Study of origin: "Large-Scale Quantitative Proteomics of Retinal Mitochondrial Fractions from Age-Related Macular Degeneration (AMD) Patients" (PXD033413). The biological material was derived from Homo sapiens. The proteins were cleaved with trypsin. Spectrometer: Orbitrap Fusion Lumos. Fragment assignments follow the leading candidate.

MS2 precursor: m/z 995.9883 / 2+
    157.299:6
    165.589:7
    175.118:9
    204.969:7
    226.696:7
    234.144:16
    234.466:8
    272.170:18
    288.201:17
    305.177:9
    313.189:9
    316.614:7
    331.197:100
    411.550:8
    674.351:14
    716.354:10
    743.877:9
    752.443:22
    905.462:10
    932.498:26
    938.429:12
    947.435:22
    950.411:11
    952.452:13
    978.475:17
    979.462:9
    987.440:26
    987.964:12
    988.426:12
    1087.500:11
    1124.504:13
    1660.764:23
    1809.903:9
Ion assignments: 331.197 y3; 1660.764 b15; 234.144 y2; 988.426 b9; 1087.500 b10; 313.189 y3-H2O
Rank 1: NGSDDQDKKVETLMVPSK (confidence 60%)
Precursor neutral mass: 1989.962 Da